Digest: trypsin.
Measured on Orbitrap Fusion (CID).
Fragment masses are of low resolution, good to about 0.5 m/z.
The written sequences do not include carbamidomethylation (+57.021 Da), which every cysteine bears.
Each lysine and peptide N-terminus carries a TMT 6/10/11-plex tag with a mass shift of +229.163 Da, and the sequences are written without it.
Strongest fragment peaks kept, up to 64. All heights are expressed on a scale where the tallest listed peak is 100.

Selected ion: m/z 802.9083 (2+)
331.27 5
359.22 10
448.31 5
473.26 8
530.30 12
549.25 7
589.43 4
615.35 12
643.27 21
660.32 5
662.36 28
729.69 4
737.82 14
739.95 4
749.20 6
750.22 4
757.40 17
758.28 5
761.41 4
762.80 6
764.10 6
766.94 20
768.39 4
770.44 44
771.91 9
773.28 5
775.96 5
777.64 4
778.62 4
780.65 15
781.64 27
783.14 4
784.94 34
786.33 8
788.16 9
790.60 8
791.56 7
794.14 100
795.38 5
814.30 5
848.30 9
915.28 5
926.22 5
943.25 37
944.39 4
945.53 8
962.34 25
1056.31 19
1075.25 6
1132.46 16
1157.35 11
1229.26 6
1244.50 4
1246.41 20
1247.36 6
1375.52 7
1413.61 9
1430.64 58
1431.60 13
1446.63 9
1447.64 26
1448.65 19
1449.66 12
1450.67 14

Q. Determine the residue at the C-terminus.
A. Arginine [R].

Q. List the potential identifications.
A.
1. ENGINGELTSADR, 99%

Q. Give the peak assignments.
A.
331.27,a1
359.22,b1
448.31,y4
473.26,b2
530.30,b3
549.25,y5
615.35,a4
643.27,b4
662.36,y6
757.40,b5
758.28,b5 M+1
773.28,y7-H2O
786.33,a6
794.14,prec-H2O++
814.30,b6
848.30,y8
926.22,b7-NH3
943.25,b7
962.34,y9
1056.31,b8
1132.46,y11
1157.35,b9
1244.50,b10
1246.41,y12
1247.36,y12 M+1
1413.61,b12-NH3
1430.64,b12
1431.60,b12 M+1

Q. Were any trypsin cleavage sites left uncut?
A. No missed cleavages.

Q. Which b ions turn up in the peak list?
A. b1, b2, b3, b4, b5, b6, b7, b8, b9, b10 and b12.